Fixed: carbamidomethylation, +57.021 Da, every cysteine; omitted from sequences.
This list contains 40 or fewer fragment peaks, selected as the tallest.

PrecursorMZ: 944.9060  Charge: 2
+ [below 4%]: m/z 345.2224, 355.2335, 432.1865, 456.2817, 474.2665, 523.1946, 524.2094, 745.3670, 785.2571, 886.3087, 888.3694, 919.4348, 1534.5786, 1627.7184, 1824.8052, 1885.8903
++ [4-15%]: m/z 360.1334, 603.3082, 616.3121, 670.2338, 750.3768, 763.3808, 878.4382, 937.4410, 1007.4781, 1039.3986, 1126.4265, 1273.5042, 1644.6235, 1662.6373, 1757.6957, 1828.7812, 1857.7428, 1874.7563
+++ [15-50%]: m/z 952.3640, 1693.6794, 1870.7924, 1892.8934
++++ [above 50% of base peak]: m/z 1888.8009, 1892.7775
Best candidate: LLQTCFSSPTDDSM(ox)DR, 0.99
Modified residues: oxidation on M14; Molecular formula: C76H121N21O31S2; Precursor error: -0.2 ppm; Share of listed intensity explained: 49%; Backbone bonds with an ion: 9 of 15; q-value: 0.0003; Order not fixed by the main ion series: P9-D12, S13-R16
Peak annotations:
b3: 355.2335
b4: 456.2817
y4: 524.2094
b5: 616.3121
b6-H2O: 745.3670
b6: 763.3808
y15²⁺: 888.3694
b8-H2O: 919.4348
b8: 937.4410
y8: 952.3640
y9: 1039.3986
y10: 1126.4265
y11: 1273.5042
y13: 1534.5786
y14-H2O: 1644.6235
y14: 1662.6373
y15-H2O: 1757.6957
p: 1888.8009

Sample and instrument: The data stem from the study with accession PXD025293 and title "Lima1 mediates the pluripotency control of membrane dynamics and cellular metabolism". organism=Mus musculus. Experimental condition: treatment: proximity-dependent biotinylation of Lima1 interactors; extract: anti-biotin antibody enrichment of biotinylated peptides. The peptides come from proteins digested with trypsin. For these measurements the instrument was timsTOF Pro. Charge deconvolution was applied to those fragments whose charge was readable.